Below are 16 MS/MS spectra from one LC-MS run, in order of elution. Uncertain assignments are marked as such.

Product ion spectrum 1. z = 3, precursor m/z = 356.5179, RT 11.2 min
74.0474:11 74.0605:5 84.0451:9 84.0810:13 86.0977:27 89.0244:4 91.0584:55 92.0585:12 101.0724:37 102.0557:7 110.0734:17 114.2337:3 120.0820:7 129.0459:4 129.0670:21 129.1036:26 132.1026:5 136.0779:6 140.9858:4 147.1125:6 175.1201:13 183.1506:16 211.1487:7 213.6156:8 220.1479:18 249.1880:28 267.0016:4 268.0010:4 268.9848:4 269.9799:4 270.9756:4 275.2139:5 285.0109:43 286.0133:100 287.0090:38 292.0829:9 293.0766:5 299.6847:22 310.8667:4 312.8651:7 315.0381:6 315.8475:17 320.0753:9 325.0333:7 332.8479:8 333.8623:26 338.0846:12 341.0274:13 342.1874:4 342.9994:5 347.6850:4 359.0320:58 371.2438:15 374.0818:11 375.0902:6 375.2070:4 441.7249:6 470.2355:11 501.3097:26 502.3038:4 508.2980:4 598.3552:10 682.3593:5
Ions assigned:
175.1201  y1
371.2438  y3
508.2980  y4
682.3593  y6
441.7249  y8^2
470.2355  y9^2
129.0670  b2
101.0724  a2
84.0451  Imm-E-H2O
102.0557  Imm-E
110.0734  Imm-H
Putative IDs:
#1 GAGAESSHPVR, 0.90
Modifications: none | Formula: C43H70N16O16 | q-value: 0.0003

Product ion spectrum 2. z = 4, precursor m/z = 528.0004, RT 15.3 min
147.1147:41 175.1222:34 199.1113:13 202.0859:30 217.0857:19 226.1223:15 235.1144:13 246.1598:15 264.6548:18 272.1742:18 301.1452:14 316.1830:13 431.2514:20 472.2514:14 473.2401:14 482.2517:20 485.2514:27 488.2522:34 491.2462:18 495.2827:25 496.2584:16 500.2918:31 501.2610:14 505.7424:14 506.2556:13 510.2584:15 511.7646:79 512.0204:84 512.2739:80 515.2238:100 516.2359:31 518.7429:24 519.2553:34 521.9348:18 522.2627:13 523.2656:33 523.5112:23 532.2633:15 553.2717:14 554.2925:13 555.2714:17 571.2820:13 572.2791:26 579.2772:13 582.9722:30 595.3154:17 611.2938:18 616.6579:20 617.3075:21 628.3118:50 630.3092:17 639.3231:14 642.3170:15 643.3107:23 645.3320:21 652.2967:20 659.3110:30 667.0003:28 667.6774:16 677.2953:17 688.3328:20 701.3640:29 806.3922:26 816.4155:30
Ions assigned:
147.1147  y1
485.2514  y4
572.2791  y5
659.3110  y6
806.3922  y7
677.2953  y12^2
532.2633  y14^3
515.2238  b4
628.3118  b5
652.2967  b11^2
611.2938  b5-NH3
Putative IDs:
#1 RQDDIKDESSEFSSHSNK, 0.90
Modifications: none | Formula: C85H133N27O36 | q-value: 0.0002

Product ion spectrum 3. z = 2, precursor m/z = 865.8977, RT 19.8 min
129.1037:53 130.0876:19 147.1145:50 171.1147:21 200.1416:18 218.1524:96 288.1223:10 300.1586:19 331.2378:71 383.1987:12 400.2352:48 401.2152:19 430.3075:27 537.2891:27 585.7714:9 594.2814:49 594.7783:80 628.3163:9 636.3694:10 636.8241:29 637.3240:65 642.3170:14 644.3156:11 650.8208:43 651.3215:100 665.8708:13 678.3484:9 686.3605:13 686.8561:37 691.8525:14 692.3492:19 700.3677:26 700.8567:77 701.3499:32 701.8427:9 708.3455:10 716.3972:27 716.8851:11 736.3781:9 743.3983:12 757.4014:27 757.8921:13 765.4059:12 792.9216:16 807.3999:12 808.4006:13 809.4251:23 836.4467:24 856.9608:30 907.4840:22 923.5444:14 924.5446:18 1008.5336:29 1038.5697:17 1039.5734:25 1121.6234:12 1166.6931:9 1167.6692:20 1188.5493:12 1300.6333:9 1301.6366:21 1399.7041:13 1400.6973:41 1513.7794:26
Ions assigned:
400.2352  y4
537.2891  y5
636.3694  y6
765.4059  y7
836.4467  y8
907.4840  y9
1008.5336  y10
1121.6234  y11
Putative IDs:
#1 DSC(+57.02)SC(+57.02)LTAAEVHPAGR, 0.90
Modifications: carbamidomethylation on C3 and carbamidomethylation on C5 | Formula: C68H111N23O26S2 | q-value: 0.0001
Likely also present: LGETYKDHENIVIAK/2 at m/z 865.47, with y1 147.1145, b2 171.1147, y2 218.1524, b3 300.1586, y3 331.2378, y4 430.3075, b7 807.3999, y8 923.5444, y9 1038.5697, b11 1300.6333, b12 1399.7041

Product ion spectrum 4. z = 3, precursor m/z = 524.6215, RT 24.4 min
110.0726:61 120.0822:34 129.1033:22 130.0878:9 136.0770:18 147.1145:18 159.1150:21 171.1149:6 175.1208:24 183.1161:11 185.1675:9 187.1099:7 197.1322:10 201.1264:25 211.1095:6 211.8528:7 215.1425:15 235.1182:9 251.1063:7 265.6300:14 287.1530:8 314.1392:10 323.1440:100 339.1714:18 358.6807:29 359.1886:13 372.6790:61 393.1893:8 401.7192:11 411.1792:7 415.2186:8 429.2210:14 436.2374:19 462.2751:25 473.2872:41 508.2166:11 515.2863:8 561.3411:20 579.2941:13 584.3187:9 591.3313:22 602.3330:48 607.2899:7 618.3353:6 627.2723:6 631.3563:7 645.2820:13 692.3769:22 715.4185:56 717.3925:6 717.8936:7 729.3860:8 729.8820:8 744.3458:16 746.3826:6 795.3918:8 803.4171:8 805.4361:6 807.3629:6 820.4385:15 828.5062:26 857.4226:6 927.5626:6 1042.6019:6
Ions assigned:
175.1208  y1
473.2872  y5
602.3330  y6
715.4185  y7
828.5062  y8
927.5626  y9
1042.6019  y10
717.8936  y14^2
235.1182  b2
393.1893  b4
265.6300  b5^2
645.2820  b6
323.1440  b6^2
744.3458  b7
372.6790  b7^2
429.2210  b8^2
584.3187  y6-H2O
627.2723  b6-H2O
314.1392  b6-H2O^2
171.1149  int. GL
508.2166  int. PSAHD
607.2899  int. PSAHDV
110.0726  Imm-H
Putative IDs:
#1 HPSAHDVILEGAGLR, 0.99
Modifications: none | Formula: C68H110N22O21 | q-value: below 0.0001

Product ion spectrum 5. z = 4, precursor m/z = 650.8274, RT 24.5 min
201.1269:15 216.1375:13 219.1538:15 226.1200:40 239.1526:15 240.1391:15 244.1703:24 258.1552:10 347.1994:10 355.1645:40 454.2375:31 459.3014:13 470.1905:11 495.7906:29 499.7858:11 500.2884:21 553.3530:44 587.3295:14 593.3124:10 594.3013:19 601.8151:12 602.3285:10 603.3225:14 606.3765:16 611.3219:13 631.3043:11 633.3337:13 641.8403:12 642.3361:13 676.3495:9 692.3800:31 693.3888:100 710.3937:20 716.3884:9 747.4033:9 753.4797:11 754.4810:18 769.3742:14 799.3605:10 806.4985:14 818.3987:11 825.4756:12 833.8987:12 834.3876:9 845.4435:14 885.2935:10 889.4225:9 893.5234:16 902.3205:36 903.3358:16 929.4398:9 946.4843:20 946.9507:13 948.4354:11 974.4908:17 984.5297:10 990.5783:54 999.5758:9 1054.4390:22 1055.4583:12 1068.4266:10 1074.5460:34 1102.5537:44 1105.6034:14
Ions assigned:
244.1703  y2
459.3014  y4
606.3765  y5
347.1994  y6^2
806.4985  y7
893.5234  y8
990.5783  y9
495.7906  y9^2
1105.6034  y10
611.3219  b5
710.3937  b6
239.1526  b2-H2O
240.1391  b2-NH3
593.3124  b5-H2O
594.3013  b5-NH3
692.3800  b6-H2O
355.1645  int. PQE
454.2375  int. PQEV
Putative IDs:
#1 QKPQEVPQENGMEDPSISFSKPK, 0.90
Modifications: none | Formula: C112H178N30O39S | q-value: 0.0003

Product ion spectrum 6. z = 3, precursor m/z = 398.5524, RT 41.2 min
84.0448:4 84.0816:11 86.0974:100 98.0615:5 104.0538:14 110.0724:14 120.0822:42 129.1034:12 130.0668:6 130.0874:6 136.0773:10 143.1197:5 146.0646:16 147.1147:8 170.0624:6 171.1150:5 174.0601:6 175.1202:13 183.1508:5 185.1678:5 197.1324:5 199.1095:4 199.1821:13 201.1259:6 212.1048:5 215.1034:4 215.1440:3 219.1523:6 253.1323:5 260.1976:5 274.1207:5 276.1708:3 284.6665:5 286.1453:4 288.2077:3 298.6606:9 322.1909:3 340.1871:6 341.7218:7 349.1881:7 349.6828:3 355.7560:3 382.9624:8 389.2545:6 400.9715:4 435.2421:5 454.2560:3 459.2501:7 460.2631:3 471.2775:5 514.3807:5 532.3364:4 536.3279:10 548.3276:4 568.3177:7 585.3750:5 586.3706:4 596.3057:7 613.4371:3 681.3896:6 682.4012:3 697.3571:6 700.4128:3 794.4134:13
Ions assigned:
175.1202  y1
322.1909  y2
459.2501  y3
596.3057  y4
298.6606  y4^2
697.3571  y5
349.1881  y5^2
794.4134  y6
454.2560  y7^2
174.0601  b1
146.0646  a1
171.1150  int. PT-CO
199.1095  int. PT
86.0974  Imm-L/I
104.0538  Imm-M
110.0724  Imm-H
120.0822  Imm-F
Putative IDs:
#1 (+42.01)-MLIPTHHFR, 0.99
Modifications: acetylation on the N-terminus | Formula: C55H84N16O12S | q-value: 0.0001

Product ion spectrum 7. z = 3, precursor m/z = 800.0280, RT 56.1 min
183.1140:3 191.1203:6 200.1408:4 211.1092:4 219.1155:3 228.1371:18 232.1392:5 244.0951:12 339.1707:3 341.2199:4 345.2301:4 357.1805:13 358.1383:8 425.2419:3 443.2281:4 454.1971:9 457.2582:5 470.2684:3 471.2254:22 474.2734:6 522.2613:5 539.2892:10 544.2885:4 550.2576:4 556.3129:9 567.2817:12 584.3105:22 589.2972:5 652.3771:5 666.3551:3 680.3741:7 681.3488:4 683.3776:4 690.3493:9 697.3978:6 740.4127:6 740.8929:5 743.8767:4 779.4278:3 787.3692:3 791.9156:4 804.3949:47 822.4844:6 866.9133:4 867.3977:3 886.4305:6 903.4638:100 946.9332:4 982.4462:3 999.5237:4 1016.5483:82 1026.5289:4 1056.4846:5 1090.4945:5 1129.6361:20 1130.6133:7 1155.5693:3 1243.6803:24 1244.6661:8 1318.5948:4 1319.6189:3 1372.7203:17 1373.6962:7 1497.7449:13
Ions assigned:
457.2582  y4
544.2885  y5
681.3488  y6
1056.4846  y9
1155.5693  y10
1318.5948  y11
866.9133  y14^2
946.9332  y15^2
982.4462  y16^2
1090.4945  y18^2
219.1155  b2
191.1203  a2
Putative IDs:
#1 AFSEAC(+57.02)WEVYVC(+57.02)SQHSPANR, 0.90
Modifications: carbamidomethylation on C6 and carbamidomethylation on C12 | Formula: C103H148N30O33S2 | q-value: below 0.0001

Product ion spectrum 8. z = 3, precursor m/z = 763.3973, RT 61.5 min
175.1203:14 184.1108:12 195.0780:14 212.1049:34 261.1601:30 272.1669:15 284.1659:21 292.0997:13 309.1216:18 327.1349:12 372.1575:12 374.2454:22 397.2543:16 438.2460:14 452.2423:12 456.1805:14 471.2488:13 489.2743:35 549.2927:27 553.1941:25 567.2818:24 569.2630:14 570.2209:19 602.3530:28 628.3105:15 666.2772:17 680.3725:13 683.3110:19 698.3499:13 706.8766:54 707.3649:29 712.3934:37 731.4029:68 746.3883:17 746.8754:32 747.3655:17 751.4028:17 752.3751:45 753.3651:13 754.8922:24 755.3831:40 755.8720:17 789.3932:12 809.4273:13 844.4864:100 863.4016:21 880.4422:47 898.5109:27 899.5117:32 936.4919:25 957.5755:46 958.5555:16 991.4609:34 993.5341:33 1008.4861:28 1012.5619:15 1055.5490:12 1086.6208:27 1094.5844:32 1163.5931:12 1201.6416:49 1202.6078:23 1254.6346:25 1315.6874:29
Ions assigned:
567.2818  y5
752.3751  y7
1008.4861  y9
284.1659  b3
397.2543  b4
712.3934  b7
993.5341  b10
863.4016  y8-NH3
991.4609  y9-NH3
683.3110  y13-NH3^2
1163.5931  b12-H2O
Putative IDs:
#1 SPVISIDPPSSTVQQGQDASFK, 0.90
Modifications: none | Formula: C99H158N26O36 | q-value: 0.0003

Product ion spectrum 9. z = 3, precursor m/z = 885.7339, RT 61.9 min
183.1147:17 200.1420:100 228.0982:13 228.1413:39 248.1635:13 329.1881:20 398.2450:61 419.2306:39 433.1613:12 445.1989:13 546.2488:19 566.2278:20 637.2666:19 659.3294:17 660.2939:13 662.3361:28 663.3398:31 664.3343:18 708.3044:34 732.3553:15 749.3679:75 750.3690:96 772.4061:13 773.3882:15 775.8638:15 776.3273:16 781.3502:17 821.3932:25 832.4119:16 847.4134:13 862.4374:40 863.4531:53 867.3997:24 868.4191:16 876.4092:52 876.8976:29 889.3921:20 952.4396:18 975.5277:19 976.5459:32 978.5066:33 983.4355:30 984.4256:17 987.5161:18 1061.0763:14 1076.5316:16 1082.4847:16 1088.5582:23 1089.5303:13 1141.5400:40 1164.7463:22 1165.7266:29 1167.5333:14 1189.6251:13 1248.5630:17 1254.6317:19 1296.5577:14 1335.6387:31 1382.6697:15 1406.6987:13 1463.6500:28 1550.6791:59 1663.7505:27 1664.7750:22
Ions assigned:
566.2278  y5
637.2666  y6
708.3044  y7
821.3932  y8
952.4396  y9
1167.5333  y11
1296.5577  y12
781.3502  b8
983.4355  b10
1082.4847  b11
Putative IDs:
#1 GHAAEISDMAVNYENTMIAAGSC(+57.02)DK, 0.90
Modifications: carbamidomethylation on C23 | Formula: C108H171N31O41S3 | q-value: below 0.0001

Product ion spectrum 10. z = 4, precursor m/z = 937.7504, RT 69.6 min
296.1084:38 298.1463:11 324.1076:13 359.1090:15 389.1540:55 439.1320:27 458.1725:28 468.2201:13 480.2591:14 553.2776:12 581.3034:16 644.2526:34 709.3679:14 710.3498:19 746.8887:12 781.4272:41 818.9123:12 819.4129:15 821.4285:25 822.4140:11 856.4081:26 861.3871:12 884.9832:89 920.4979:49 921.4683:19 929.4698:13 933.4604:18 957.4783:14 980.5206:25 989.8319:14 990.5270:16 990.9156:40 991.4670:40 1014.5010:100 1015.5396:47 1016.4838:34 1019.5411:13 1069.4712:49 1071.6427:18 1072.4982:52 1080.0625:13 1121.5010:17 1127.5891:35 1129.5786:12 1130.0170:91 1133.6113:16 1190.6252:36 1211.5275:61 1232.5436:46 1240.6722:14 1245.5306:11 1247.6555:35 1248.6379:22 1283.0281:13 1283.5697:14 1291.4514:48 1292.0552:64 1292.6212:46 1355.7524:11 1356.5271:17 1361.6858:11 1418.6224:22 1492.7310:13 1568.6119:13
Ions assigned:
1190.6252  y12
980.5206  y19^2
1080.0625  y21^2
1129.5786  y22^2
957.4783  y28^3
989.8319  y29^3
781.4272  b7
1133.6113  b11
1248.6379  b12
1361.6858  b13
933.4604  prec-NH3^4
Putative IDs:
#1 TTHLSIQPPSADLEVQAGQEDVKLPEGPVHEGAGLK, 0.90
Modifications: none | Formula: C163H263N45O56 | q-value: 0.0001
Likely also present: VEC(+57.02)YDYDNDGSHDLIGTFQTTMTK/3 at m/z 937.42, with b3 389.1540, y5 581.3034, y9 1014.5010, y10 1127.5891, y11 1240.6722

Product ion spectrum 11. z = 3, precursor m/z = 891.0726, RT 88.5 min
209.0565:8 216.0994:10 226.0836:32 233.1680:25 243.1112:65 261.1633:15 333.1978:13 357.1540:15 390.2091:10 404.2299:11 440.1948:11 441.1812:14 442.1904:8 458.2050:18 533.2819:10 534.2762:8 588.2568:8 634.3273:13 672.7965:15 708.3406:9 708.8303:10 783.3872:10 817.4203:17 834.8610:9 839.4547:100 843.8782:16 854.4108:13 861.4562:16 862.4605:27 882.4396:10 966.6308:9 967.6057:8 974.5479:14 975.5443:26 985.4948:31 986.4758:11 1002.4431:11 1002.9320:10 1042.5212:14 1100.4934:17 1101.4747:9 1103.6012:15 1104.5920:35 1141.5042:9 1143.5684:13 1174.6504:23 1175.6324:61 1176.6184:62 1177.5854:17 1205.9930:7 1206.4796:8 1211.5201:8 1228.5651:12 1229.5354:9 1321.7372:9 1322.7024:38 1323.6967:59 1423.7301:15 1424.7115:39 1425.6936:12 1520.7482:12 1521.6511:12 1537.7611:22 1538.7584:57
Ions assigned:
783.3872  y6
854.4108  y7
1100.4934  y9
1228.5651  y10
1002.4431  y17^2
1141.5042  y19^2
261.1633  b2
390.2091  b3
672.7965  b11^2
843.8782  b14^2
1211.5201  y10-NH3
834.8610  b14-H2O^2
233.1680  a2
Putative IDs:
#1 LFEFMHETHDGVQDMAC(+57.02)DTFIK, 0.90
Modifications: carbamidomethylation on C17 | Formula: C117H171N29O37S3 | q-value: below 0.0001

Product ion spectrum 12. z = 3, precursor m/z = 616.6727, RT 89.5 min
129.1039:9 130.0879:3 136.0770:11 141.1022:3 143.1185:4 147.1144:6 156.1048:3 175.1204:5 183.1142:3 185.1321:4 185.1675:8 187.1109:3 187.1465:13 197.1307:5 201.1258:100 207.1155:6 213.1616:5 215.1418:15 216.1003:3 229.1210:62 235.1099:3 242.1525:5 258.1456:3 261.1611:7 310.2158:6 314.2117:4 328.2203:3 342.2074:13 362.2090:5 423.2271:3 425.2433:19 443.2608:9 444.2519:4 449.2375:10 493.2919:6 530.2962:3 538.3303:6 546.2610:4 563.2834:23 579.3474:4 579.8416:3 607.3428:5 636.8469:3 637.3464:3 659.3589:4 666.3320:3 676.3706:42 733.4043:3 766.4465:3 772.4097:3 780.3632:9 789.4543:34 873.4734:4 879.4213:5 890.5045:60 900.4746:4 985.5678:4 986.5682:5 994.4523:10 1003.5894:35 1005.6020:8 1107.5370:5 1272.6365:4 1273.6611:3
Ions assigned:
147.1144  y1
423.2271  y3
780.3632  y6
879.4213  y7
994.4523  y8
1107.5370  y9
213.1616  b2
314.2117  b3
129.1039  y1-H2O
130.0879  y1-NH3
258.1456  y2-H2O
185.1675  a2
Putative IDs:
#1 VLTLVSQIDVNNEFEK, 0.90
Modifications: none | Formula: C82H134N20O28 | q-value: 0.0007

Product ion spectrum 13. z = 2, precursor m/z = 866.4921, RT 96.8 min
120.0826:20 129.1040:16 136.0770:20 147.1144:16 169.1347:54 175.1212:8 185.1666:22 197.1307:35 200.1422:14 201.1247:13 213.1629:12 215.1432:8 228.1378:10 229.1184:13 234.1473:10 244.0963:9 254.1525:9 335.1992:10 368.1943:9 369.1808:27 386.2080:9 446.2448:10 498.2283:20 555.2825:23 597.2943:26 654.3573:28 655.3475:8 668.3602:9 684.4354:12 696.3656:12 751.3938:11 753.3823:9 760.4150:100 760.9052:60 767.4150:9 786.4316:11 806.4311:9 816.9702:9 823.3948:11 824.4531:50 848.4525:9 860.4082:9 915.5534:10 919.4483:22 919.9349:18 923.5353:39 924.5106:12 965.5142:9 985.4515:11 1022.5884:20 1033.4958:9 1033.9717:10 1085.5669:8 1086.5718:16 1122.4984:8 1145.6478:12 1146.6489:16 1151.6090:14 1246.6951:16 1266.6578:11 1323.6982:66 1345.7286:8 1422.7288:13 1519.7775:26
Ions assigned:
147.1144  y1
234.1473  y2
335.1992  y3
555.2825  y5
654.3573  y6
767.4150  y7
824.4531  y8
923.5353  y9
1022.5884  y10
1151.6090  y11
1266.6578  y12
1323.6982  y13
1422.7288  y14
1519.7775  y15
760.4150  y15^2
213.1629  b2
965.5142  b10
129.1040  y1-H2O
806.4311  y8-H2O
751.3938  y15-H2O^2
185.1666  a2
169.1347  int. PV-CO
197.1307  int. PV
201.1247  int. EV-CO
229.1184  int. EV
254.1525  int. PVG
369.1808  int. PVGD
597.2943  int. PVGDEV
136.0770  Imm-Y
Putative IDs:
#1 VLPVGDEVVGIVGYTSK, 0.99
Modifications: none | Formula: C79H130N18O25 | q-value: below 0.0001

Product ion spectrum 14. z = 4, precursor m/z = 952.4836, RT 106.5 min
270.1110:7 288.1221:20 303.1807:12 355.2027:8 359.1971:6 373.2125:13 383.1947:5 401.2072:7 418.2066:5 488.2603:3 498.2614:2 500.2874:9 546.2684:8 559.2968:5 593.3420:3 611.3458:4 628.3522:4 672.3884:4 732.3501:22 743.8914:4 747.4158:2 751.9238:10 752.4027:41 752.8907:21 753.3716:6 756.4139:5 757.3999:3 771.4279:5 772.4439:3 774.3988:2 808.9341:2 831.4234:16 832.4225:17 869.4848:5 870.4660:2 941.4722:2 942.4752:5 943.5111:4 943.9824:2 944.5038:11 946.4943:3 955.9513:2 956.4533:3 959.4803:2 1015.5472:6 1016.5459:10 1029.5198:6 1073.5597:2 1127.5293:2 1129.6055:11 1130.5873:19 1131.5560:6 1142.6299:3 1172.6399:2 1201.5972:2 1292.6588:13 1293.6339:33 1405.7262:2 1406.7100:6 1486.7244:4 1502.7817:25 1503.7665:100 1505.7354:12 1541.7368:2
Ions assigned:
500.2874  y4
628.3522  y5
756.4139  y6
869.4848  y7
1029.5198  y8
1486.7244  y13
955.9513  b16^2
774.3988  b20^3
956.4533  b16^2 M+1
Putative IDs:
#1 FESVSHLISYHMDNHLPIISAGSELC(+57.02)LQQPVER, 0.60

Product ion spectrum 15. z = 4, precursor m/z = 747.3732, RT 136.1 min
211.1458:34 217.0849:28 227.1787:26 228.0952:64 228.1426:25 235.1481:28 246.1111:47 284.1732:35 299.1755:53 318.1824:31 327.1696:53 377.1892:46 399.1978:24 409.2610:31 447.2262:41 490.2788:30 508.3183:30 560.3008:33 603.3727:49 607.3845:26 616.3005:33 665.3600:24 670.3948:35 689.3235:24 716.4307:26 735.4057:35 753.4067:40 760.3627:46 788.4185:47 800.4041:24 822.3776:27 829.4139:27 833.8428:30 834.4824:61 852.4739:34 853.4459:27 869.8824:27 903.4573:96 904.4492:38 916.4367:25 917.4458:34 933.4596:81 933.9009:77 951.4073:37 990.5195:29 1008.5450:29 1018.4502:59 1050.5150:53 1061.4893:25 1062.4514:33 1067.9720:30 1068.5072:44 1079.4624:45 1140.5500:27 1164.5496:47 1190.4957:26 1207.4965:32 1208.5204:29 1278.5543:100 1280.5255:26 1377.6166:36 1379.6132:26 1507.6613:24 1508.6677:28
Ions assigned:
284.1732  y2
399.1978  y3
1079.4624  y8
1207.4965  y9
1278.5543  y10
1377.6166  y11
833.8428  y13^2
1018.4502  y18^2
1067.9720  y19^2
246.1111  b3
753.4067  b8
852.4739  b9
1190.4957  y9-NH3
228.0952  b3-H2O
327.1696  b4-H2O
735.4057  b8-H2O
834.4824  b9-H2O
607.3845  int. PTPLVV
Putative IDs:
#1 SGTVPTPLVVGLGAAC(+57.02)EVAQQEMEYDHK, 0.90
Modifications: carbamidomethylation on C16 | Formula: C128H204N34O44S2 | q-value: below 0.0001

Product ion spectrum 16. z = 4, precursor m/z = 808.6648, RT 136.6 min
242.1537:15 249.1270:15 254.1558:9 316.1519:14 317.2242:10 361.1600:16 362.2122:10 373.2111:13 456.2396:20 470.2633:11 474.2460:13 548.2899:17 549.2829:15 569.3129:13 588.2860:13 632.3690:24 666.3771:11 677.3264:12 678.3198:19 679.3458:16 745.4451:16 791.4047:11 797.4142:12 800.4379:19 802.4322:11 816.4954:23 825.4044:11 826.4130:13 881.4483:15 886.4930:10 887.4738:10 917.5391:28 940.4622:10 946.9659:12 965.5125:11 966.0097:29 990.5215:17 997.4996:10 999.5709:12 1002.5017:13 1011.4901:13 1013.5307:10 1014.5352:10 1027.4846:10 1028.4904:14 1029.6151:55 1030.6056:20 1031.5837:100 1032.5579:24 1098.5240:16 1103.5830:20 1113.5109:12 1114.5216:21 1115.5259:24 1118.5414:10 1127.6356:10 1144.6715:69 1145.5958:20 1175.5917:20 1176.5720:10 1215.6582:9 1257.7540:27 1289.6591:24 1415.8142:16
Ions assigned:
373.2111  y3
886.4930  y8
999.5709  y9
1215.6582  y11
881.4483  y16^2
946.9659  y17^2
242.1537  b2
470.2633  b4
666.3771  b6
797.4142  b7
997.4996  b9
Putative IDs:
#1 LQIDPVMAETLQMSQAEMSELSVAQKPEK, 0.90
Modifications: none | Formula: C137H231N35O48S3 | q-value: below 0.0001

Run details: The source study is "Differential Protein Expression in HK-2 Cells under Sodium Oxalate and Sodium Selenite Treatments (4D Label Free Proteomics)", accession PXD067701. The biological material was derived from Homo sapiens. Conditions of this sample: strain: HK-2; material: cells. Enzyme used for proteolysis: trypsin. Spectra were acquired by HCD fragmentation; the instrument was Q Exactive.